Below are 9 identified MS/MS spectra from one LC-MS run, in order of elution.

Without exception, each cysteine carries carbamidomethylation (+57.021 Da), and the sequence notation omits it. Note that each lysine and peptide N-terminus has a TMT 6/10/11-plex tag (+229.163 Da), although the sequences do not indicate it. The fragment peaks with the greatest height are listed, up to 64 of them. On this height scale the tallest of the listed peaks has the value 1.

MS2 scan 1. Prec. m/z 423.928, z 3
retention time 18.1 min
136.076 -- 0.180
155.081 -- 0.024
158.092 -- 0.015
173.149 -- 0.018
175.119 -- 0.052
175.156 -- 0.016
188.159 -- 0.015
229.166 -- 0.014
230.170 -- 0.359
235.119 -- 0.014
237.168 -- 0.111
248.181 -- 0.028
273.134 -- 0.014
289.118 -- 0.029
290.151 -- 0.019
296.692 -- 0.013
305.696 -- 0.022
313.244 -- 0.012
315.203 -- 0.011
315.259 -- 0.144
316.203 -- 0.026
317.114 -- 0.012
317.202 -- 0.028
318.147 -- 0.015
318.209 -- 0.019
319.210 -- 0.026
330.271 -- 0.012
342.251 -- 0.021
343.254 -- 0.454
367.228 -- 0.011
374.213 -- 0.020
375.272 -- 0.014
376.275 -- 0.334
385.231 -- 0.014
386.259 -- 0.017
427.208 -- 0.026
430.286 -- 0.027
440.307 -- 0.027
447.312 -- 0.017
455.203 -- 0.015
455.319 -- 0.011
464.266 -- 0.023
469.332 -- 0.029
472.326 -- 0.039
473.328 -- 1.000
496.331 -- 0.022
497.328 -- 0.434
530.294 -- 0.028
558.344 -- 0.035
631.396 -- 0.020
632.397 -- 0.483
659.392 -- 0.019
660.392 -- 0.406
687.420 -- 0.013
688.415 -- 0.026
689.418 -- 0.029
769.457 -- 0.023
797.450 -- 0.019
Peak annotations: 376.275 -> y1 +K, 473.328 -> y2 +P, 237.168 -> y2²⁺, 305.696 -> y3²⁺ +H, 464.266 -> y6²⁺ +PGY, 343.254 -> b1 +L, 440.307 -> b2 +P, 497.328 -> b3 +G, 660.392 -> b4 +Y, 797.450 -> b5 +H, 455.319 -> y2-H2O, 315.259 -> a1, 469.332 -> a3, 632.397 -> a4, 769.457 -> a5, 155.081 -> internal PG, 235.119 -> internal HP, 318.147 -> internal PGY, 455.203 -> internal PGYH, 136.076 -> imm Y, 230.170 -> tag ion
Shortlist:
1) LPGYHPK: 0.99
Modified residues: only the fixed ones
Protein's organism: Arabidopsis thaliana
Order taken from the database: none

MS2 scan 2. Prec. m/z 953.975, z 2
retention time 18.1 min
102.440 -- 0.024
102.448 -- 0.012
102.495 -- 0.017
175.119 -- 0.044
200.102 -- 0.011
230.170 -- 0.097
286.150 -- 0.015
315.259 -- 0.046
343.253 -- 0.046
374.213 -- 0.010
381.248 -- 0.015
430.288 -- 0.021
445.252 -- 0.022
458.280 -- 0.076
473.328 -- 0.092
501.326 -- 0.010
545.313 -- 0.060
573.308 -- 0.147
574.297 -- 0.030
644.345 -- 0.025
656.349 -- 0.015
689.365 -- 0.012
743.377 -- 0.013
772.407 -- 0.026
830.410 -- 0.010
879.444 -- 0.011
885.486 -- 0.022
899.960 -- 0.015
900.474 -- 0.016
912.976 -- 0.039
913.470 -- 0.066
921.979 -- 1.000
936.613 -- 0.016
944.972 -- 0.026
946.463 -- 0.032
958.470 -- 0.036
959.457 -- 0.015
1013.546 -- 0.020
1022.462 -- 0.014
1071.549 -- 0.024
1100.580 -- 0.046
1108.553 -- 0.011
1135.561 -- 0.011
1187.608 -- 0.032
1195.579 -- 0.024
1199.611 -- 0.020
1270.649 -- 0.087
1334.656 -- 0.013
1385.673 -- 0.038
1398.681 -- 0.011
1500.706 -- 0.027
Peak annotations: 175.119 -> y1 +R, 374.213 -> y3 +AQ, 445.252 -> y4 +A, 644.345 -> y6 +AQ, 772.407 -> y7 +Q, 885.486 -> y8 +L, 1013.546 -> y9 +Q, 1100.580 -> y10 +S, 1187.608 -> y11 +S, 343.253 -> b1 +I, 458.280 -> b2 +D, 573.308 -> b3 +D, 1022.462 -> b7, 1135.561 -> b8 +L, 1334.656 -> b10 +QA, 286.150 -> y2-NH3, 1270.649 -> y12-CH4SO, 1385.673 -> y13-CH4SO, 1500.706 -> y14-CH4SO, 743.377 -> b5-CH4SO, 830.410 -> b6-CH4SO, 958.470 -> b7-CH4SO, 1071.549 -> b8-CH4SO, 1199.611 -> b9-CH4SO, 315.259 -> a1, 430.288 -> a2, 545.313 -> a3, 921.979 -> parent-CH4SO²⁺, 944.972 -> parent-H2O²⁺, 230.170 -> tag ion
Shortlist:
1) IDDM(ox)SSQLQAQAAQR: 0.99
Modified residues: oxidation on M4
Order taken from the database: A13-Q14

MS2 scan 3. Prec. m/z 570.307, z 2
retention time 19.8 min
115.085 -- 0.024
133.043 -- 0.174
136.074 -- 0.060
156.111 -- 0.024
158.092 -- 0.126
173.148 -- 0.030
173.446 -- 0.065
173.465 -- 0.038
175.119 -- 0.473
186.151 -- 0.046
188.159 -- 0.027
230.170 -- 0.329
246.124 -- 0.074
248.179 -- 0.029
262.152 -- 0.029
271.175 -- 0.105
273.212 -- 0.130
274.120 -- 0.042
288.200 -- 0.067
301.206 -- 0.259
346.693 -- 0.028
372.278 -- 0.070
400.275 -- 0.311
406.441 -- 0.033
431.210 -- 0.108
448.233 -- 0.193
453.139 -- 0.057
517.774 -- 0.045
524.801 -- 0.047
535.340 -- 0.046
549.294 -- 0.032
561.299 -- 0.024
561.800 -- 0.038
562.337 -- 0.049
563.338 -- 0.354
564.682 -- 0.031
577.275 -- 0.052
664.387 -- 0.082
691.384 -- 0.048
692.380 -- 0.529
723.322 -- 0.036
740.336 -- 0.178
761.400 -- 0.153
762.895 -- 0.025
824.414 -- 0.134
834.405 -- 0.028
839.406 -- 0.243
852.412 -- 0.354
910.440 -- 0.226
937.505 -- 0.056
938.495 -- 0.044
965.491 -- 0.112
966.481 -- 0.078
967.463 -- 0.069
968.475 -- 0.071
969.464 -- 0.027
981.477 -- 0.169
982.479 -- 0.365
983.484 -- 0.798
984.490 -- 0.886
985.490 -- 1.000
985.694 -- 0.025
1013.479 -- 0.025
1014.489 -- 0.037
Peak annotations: 175.119 -> y1 +R, 288.200 -> y2 +L, 448.233 -> y3 +C, 577.275 -> y4 +E, 740.336 -> y5 +Y, 839.406 -> y6 +V, 301.206 -> b1 +A, 400.275 -> b2 +V, 563.338 -> b3 +Y, 692.380 -> b4 +E, 852.412 -> b5 +C, 965.491 -> b6 +L, 158.092 -> y1-NH3, 271.175 -> y2-NH3, 431.210 -> y3-NH3, 834.405 -> b5-H2O, 273.212 -> a1, 372.278 -> a2, 535.340 -> a3, 664.387 -> a4, 824.414 -> a5, 937.505 -> a6, 561.299 -> parent-H2O²⁺, 246.124 -> internal CL-CO, 274.120 -> internal CL, 453.139 -> internal YEC, 133.043 -> imm C(cam), 136.074 -> imm Y, 230.170 -> tag ion
Shortlist:
1) AVYECLR: 0.99
Modified residues: only the fixed ones
Order taken from the database: none

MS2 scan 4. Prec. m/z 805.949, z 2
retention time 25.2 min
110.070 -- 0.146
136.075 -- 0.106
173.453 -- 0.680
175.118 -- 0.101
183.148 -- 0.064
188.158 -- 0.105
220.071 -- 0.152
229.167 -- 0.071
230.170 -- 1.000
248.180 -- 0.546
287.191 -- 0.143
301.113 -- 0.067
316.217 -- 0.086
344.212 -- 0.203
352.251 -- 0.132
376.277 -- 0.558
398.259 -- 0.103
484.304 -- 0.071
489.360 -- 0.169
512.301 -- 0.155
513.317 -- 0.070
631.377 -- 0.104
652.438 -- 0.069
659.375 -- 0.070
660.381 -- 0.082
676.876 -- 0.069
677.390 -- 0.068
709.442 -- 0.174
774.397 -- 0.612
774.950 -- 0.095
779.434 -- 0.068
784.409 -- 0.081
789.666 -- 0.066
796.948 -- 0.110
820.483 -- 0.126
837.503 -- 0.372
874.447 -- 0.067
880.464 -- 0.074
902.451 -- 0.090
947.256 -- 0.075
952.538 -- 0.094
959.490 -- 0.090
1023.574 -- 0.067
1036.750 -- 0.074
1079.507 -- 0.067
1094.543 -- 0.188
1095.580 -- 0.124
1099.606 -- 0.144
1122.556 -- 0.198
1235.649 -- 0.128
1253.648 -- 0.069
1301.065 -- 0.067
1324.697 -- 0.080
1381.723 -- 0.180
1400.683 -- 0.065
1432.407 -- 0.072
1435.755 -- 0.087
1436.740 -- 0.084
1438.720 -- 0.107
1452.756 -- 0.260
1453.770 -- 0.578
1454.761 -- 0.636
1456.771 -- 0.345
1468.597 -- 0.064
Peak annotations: 376.277 -> y1 +K, 489.360 -> y2 +L, 709.442 -> y4 +GY, 837.503 -> y5 +Q, 952.538 -> y6 +D, 1099.606 -> y7 +F, 1324.697 -> y10 +GPA, 287.191 -> b1 +G, 344.212 -> b2 +G, 512.301 -> b4 +PA, 659.375 -> b5 +F, 774.397 -> b6 +D, 902.451 -> b7 +Q, 959.490 -> b8 +G, 1122.556 -> b9 +Y, 1235.649 -> b10 +L, 820.483 -> y5-NH3, 316.217 -> a2, 484.304 -> a4, 631.377 -> a5, 1094.543 -> a9, 796.948 -> parent-H2O²⁺, 301.113 -> internal DQG, 136.075 -> imm Y, 230.170 -> tag ion
Shortlist:
1) GGPAFDQGYLK: 0.99
Modified residues: only the fixed ones
Protein's organism: Arabidopsis thaliana
Order taken from the database: P3-A4

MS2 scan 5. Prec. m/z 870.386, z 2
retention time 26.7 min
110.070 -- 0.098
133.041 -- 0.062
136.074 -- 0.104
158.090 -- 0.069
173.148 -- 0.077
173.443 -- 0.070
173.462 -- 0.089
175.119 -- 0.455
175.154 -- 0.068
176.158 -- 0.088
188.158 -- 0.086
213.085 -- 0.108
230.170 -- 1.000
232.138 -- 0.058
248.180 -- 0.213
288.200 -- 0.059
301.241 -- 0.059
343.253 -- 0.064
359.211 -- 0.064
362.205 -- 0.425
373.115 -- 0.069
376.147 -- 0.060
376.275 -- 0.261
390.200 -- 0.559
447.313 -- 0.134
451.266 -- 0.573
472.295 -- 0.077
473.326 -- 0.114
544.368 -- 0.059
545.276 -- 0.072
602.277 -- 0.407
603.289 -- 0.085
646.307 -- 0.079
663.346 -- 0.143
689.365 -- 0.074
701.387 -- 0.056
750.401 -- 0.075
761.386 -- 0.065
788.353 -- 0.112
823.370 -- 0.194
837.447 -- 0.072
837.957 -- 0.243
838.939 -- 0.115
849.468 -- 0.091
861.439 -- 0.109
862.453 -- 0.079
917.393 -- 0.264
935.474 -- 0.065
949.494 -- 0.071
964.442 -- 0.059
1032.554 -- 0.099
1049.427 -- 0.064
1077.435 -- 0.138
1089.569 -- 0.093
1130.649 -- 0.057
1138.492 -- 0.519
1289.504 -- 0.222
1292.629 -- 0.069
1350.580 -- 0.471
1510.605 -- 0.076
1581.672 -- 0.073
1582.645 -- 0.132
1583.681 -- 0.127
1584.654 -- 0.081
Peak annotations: 175.119 -> y1 +R, 288.200 -> y2 +L, 451.266 -> y3 +Y, 663.346 -> y5 +PD, 823.370 -> y6 +C, 1138.492 -> y8 +WE, 1350.580 -> y10 +PD, 390.200 -> b1 +C, 602.277 -> b3 +PD, 788.353 -> b4 +W, 917.393 -> b5 +E, 1077.435 -> b6 +C, 1289.504 -> b8 +PD, 158.090 -> y1-NH3, 646.307 -> y5-NH3, 362.205 -> a1, 1049.427 -> a6, 213.085 -> internal PD, 373.115 -> internal CPD, 376.147 -> internal PDY, 133.041 -> imm C(cam), 136.074 -> imm Y, 230.170 -> tag ion
Shortlist:
1) CPDWECPDYLR: 0.99
Modified residues: only the fixed ones
Order taken from the database: P2-D3, P7-D8

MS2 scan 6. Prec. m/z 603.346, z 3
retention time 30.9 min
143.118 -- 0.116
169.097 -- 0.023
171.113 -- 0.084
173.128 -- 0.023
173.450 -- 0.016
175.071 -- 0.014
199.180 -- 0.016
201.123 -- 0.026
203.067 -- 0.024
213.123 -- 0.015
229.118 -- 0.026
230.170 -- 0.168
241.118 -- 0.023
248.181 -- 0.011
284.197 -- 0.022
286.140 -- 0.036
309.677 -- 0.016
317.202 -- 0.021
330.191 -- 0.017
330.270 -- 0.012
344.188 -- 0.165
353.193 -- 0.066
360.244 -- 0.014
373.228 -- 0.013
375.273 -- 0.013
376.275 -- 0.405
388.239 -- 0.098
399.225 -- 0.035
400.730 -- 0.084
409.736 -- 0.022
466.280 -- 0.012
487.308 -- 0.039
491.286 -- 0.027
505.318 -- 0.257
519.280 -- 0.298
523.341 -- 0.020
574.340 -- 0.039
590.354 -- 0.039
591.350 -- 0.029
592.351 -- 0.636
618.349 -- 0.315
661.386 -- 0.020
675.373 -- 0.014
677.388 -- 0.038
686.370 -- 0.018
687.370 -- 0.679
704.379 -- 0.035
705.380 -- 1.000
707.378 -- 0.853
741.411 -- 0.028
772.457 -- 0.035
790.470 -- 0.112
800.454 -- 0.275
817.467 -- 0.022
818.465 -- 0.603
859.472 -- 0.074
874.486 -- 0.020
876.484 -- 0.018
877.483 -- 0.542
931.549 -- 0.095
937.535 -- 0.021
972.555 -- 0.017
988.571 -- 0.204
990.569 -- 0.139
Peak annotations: 376.275 -> y1 +K, 505.318 -> y2 +E, 592.351 -> y3 +S, 707.378 -> y4 +D, 877.483 -> y6 +GL, 990.569 -> y7 +I, 317.202 -> b1 +S, 388.239 -> b2 +A, 519.280 -> b3 +M, 618.349 -> b4 +V, 705.380 -> b5 +S, 818.465 -> b6 +I, 931.549 -> b7 +I, 988.571 -> b8 +G, 487.308 -> y2-H2O, 574.340 -> y3-H2O, 859.472 -> y6-H2O, 972.555 -> y7-H2O, 687.370 -> b5-H2O, 800.454 -> b6-H2O, 360.244 -> a2, 491.286 -> a3, 590.354 -> a4, 677.388 -> a5, 790.470 -> a6, 143.118 -> internal IG-CO, 171.113 -> internal IG, 173.128 -> internal SI-CO, 175.071 -> internal DS-CO, 201.123 -> internal SI, 203.067 -> internal DS, 229.118 -> internal LD, 284.197 -> internal IIG, 286.140 -> internal GLD, 399.225 -> internal IGLD, 230.170 -> tag ion
Shortlist:
1) SAMVSIIGLDSEK: 0.99
Modified residues: only the fixed ones
Order taken from the database: none

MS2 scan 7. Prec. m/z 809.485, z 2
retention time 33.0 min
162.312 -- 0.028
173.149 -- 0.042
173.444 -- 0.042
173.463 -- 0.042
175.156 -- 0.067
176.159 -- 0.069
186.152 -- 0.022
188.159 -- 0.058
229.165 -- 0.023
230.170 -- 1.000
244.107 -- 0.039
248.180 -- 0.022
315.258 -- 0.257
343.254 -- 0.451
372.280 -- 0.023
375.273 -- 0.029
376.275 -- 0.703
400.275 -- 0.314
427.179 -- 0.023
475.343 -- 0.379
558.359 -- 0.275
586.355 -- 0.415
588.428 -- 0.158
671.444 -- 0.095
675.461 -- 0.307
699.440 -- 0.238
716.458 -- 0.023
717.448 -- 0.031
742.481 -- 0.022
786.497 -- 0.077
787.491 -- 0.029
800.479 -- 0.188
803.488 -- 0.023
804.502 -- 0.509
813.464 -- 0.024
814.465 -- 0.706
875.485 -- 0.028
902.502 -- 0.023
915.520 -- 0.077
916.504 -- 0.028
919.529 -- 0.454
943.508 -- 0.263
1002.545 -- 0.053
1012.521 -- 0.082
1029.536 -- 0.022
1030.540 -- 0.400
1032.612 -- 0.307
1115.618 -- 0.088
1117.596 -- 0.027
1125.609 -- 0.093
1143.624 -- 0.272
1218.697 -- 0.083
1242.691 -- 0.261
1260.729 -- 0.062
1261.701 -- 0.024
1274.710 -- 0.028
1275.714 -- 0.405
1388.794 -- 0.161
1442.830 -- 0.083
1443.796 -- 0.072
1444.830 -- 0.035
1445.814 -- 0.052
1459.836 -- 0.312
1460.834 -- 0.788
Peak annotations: 376.275 -> y1 +K, 475.343 -> y2 +V, 588.428 -> y3 +I, 675.461 -> y4 +S, 804.502 -> y5 +E, 919.529 -> y6 +D, 1032.612 -> y7 +I, 1218.697 -> y8 +W, 1275.714 -> y9 +G, 343.254 -> b1 +L, 400.275 -> b2 +G, 586.355 -> b3 +W, 699.440 -> b4 +I, 814.465 -> b5 +D, 943.508 -> b6 +E, 1030.540 -> b7 +S, 1143.624 -> b8 +I, 1242.691 -> b9 +V, 786.497 -> y5-H2O, 902.502 -> y6-NH3, 1012.521 -> b7-H2O, 1125.609 -> b8-H2O, 315.258 -> a1, 372.280 -> a2, 558.359 -> a3, 671.444 -> a4, 1002.545 -> a7, 800.479 -> parent-H2O²⁺, 244.107 -> internal GW, 230.170 -> tag ion
Shortlist:
1) LGWIDESIVK: 0.99
Modified residues: only the fixed ones
Order taken from the database: none

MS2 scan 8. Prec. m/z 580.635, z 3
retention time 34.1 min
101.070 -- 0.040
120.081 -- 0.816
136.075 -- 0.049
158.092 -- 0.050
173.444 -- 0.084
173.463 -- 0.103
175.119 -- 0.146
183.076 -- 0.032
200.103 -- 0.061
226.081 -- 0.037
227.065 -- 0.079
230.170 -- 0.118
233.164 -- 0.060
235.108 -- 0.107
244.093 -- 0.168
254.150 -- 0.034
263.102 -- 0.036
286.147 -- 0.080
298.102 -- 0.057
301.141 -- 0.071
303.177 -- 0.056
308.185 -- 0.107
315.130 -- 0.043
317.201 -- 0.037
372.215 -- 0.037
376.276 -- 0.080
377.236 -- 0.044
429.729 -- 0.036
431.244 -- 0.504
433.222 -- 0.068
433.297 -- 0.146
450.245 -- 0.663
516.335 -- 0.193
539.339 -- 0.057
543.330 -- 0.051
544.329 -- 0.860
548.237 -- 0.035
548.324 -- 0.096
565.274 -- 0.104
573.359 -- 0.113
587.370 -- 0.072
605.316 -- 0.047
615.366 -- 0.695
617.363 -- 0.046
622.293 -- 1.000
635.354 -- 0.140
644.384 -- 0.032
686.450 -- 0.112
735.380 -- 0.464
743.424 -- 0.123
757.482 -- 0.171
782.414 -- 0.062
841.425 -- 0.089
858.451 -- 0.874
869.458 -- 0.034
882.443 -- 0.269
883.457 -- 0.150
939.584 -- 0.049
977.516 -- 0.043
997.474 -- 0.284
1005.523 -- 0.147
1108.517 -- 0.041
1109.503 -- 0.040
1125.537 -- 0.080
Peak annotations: 175.119 -> y1 +R, 303.177 -> y3 +GA, 450.245 -> y4 +F, 565.274 -> y5 +D, 622.293 -> y6 +G, 735.380 -> y7 +L, 882.443 -> y8 +F, 997.474 -> y9 +D, 1125.537 -> y10 +Q, 317.201 -> b1 +S, 431.244 -> b2 +N, 544.329 -> b3 +L, 615.366 -> b4 +A, 743.424 -> b5 +Q, 858.451 -> b6 +D, 1005.523 -> b7 +F, 158.092 -> y1-NH3, 286.147 -> y3-NH3, 433.222 -> y4-NH3, 841.425 -> b6-NH3, 516.335 -> a3, 587.370 -> a4, 200.103 -> internal AQ, 235.108 -> internal DF-CO, 244.093 -> internal QD, 263.102 -> internal DF, 315.130 -> internal AQD, 101.070 -> imm Q, 120.081 -> imm F, 230.170 -> tag ion
Shortlist:
1) SNLAQDFLGDFGAR: 0.99
Modified residues: only the fixed ones
Protein's organism: Arabidopsis thaliana
Order taken from the database: G12-A13

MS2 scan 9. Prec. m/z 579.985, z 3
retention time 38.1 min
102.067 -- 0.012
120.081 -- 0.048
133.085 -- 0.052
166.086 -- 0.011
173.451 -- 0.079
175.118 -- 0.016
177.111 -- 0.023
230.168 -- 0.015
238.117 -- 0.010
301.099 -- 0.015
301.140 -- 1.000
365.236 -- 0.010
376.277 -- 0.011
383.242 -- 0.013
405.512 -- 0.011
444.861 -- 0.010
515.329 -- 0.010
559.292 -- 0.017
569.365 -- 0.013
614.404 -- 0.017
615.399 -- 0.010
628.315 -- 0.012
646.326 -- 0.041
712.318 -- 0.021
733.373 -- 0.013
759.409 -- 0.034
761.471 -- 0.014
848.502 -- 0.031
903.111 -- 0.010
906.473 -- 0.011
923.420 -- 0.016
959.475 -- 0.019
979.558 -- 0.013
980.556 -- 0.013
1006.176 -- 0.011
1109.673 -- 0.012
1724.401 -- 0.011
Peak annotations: 175.118 -> y1 +R, 515.329 -> y4 +NLL, 614.404 -> y5 +V, 761.471 -> y6 +F, 848.502 -> y7 +S, 979.558 -> y8 +M, 559.292 -> b3 +DVD, 646.326 -> b4 +S, 759.409 -> b5 +L, 628.315 -> b4-H2O, 959.475 -> b7-H2O, 120.081 -> imm F, 980.556 -> y8 13C
Shortlist:
1) DVDSLMSFVNLLR: 0.99
Modified residues: only the fixed ones
Order taken from the database: D1-D3, N10-L12

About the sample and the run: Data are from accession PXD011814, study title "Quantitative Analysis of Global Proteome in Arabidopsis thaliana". The sample material stems from Arabidopsis thaliana. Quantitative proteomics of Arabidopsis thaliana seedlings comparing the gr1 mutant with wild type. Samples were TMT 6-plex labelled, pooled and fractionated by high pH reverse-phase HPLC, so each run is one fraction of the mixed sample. Conditions of this sample: material: seedling. Proteins were proteolysed with trypsin. MS2 spectra: HCD, acquired on Q Exactive.